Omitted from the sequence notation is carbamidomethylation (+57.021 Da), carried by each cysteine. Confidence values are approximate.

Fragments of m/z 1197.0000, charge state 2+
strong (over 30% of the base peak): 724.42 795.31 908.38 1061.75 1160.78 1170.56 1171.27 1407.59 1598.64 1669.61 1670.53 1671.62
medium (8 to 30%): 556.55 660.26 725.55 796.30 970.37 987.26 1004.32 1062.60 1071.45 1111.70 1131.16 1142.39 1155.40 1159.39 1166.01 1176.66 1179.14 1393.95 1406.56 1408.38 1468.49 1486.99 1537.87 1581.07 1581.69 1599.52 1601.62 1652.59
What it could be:
- FFGM(ox)DNQMGDYYIAPAFM(ox)DK: 70%
- FFGMDNQM(ox)GDYYIAPAFM(ox)DK: 20%
Source protein: Ribulose bisphosphate carboxylase/oxygenase activase, chloroplastic (KP509_28G002100, A0A8T2RAF7); Position in protein: 190-209; Organism: Ceratopteris richardii
Peak identities for the first candidate: y6 724.42, y7 795.31, b13 1598.64, b14 1669.61, b14 iso1 1670.53, y8 908.38, y7 iso1 796.30, y9 1071.45, b10-NH3 1142.39, y6 iso1 725.55, b10 1159.39, b8 987.26, y12 1406.56, b14-NH3 1652.59, b13 iso1 1599.52, b8-NH3 970.37, b12-NH3 1468.49

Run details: The sample material stems from Ceratopteris richardii. The protease used was trypsin. The spectra were recorded on Orbitrap Fusion. Low-resolution MS/MS; allow 0.5 m/z on fragment masses.